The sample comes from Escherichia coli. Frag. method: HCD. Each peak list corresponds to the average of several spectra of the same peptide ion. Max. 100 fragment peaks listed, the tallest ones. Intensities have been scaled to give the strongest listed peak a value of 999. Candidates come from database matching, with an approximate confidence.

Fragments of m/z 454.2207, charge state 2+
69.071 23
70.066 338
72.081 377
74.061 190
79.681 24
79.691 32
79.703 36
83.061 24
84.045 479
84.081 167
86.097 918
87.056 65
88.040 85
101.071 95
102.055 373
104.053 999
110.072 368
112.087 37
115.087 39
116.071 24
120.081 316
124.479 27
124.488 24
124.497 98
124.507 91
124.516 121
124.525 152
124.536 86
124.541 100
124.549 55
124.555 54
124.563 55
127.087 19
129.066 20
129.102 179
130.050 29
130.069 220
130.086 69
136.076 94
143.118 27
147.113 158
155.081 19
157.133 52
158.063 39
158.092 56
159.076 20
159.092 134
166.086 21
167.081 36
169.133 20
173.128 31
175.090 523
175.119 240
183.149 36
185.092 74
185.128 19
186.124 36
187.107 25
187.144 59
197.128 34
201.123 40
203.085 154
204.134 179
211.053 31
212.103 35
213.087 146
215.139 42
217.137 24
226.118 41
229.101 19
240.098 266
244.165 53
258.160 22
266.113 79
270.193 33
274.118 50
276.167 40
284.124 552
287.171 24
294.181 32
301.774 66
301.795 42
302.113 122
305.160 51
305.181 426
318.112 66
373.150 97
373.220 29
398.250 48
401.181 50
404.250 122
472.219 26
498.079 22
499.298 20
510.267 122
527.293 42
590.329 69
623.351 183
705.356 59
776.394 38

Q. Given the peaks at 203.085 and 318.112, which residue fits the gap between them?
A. A difference of 115.027 is observed; it matches aspartate (D), residue mass 115.027.

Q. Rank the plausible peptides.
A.
1. MADWVTGK (prob. 99%)

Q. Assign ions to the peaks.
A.
104.053 M immonium
175.090 a2
305.181 y3
72.081 V immonium
74.061 T immonium
129.102 y1-H2O
204.134 y2
84.081 K-NH3 immonium
147.113 y1
203.085 b2
159.092 W immonium
404.250 y4
373.150 internal ADW
88.040 D immonium
590.329 y5
130.086 y1-NH3
318.112 b3
705.356 y6
401.181 internal DWV
776.394 y7
186.124 y2-H2O
472.219 internal ADWV
187.107 y2-NH3
287.171 y3-H2O

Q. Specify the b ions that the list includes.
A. b2 and b3.

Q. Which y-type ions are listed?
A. y1, y2, y3, y4, y5, y6 and y7.